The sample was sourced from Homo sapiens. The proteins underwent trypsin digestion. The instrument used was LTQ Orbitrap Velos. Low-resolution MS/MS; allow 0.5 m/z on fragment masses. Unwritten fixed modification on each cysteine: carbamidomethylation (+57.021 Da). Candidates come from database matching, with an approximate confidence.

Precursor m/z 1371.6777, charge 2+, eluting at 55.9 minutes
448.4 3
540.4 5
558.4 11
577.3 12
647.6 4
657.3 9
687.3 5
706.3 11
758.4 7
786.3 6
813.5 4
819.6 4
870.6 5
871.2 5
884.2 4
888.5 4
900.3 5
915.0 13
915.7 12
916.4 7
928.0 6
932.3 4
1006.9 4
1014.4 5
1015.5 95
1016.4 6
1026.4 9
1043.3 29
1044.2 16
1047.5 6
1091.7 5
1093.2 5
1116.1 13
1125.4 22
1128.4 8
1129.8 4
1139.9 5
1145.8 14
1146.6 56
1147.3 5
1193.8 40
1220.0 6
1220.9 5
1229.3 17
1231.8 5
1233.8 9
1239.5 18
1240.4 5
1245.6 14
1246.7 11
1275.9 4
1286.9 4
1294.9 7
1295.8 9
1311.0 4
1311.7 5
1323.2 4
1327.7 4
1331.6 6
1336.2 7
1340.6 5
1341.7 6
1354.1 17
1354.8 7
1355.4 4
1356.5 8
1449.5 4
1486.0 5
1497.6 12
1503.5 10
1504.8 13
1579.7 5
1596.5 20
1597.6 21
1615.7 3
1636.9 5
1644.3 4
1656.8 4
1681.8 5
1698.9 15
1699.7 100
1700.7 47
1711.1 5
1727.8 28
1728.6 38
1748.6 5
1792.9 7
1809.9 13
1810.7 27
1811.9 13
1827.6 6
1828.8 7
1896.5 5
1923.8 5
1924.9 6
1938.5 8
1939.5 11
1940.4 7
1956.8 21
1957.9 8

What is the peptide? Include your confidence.
1) VWAHYEEQPVEEVMP(ox)VLEEKER (0.85)
2) VWAHYEEQPVEEVM(ox)PVLEEKER (0.05)
The peaks do not settle the modification site.

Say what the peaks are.
y8 = 1015.5; y9 = 1146.6; y10 = 1245.6; y12 = 1503.5; y14 = 1699.7; y16 = 1956.8; y18²⁺ = 1125.4; y19²⁺ = 1193.8; y20²⁺ = 1229.3; b5 = 657.3; b8 = 1043.3; b10 = 1239.5; b12 = 1497.6; b13 = 1596.5; b14 = 1727.8; y9-H2O = 1128.4; y11-H2O = 1356.5; y14-H2O = 1681.8; y15-H2O = 1809.9; y15-NH3 = 1810.7; y18-H2O²⁺ = 1116.1; b8-NH3 = 1026.4; b13-NH3 = 1579.7; a6 = 758.4; a11 = 1340.6; y8 M+1 = 1016.4; b8 M+1 = 1044.2; b10 M+1 = 1240.4; y10 M+1 = 1246.7; b13 M+1 = 1597.6; y14 M+1 = 1700.7; y15-NH3 M+1 = 1811.9; y16 M+1 = 1957.9

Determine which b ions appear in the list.
b5, b8, b10, b12, b13 and b14.